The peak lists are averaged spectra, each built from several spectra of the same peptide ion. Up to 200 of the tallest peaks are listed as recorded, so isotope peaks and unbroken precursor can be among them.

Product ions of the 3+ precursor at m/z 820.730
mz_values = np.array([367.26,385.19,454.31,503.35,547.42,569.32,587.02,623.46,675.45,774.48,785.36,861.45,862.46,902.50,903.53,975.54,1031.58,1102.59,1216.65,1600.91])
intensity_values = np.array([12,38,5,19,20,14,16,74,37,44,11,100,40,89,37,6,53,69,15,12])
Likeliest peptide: HHEVQTEPSAELAEGAVQEDRK
Match confidence: 0.90
Modifications: none | Calculated mass: 2459.1677 Da | Explained intensity: 82% | Backbone bonds with an ion: 9 of 21
Peak identities:
547.42,y4
675.45,y5
774.48,y6
902.50,y8
1031.58,y9
1102.59,y10
503.35,b4
861.45,b7
623.46,b11 2+
862.46,b7 M+1
903.53,y8 M+1

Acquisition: The specimen is from Zea mays. Spectra were acquired by HCD fragmentation. Fragment masses are of low resolution, good to about 0.5 m/z.